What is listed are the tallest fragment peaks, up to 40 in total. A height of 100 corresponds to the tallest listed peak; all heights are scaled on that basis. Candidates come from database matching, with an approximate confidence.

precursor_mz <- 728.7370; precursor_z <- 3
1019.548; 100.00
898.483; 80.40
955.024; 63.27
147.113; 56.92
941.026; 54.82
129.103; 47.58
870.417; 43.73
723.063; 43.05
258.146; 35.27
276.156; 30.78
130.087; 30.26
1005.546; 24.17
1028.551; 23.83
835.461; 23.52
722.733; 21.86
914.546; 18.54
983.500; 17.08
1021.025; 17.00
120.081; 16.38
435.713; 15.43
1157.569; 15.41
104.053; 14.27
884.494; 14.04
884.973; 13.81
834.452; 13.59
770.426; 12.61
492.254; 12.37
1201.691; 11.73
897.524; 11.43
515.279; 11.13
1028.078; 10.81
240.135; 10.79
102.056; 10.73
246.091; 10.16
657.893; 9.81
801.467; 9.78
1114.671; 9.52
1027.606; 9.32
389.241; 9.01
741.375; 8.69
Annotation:
y1 147.113
y2 276.156
y3 389.241
y6 801.467
y7 914.546
y9 1114.671
y10 1201.691
y11++ 657.893
y14++ 835.461
b2 246.091
b4 515.279
b4++ 258.146
b6 741.375
b7 870.417
b7++ 435.713
b8 983.500
b8++ 492.254
b10 1157.569
b13++ 770.426
b14++ 834.452
b15++ 898.483
b16++ 955.024
b17++ 1019.548
y1-H2O 129.103
y1-NH3 130.087
y7-NH3 897.524
prec-H2O+++ 722.733
prec-NH3+++ 723.063
imm. E 102.056
imm. M 104.053
Putative peptide: MNLRPEEISSIIRQQIEK (high, 99%)
Chemical formula: C93H162N28O30S
Error: +7.3 ppm
Intensity explained: 80%
Observed mass: 2183.189 Da

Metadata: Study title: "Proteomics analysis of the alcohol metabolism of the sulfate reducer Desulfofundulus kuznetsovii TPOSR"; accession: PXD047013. Species sampled: Desulfofundulus sp. TPOSR. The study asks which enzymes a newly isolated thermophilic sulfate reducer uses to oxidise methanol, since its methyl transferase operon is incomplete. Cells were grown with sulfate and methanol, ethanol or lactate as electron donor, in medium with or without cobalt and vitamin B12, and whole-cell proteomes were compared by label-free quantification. Sample conditions: strain: TPOSR (DSM 110707); genome: GCF_011393055.1; material: cells; treatment: methanol (20 mM) as electron donor; time: mid-exponential phase. Digest: trypsin. Note that the data were acquired on Orbitrap Exploris 480 with HCD fragmentation.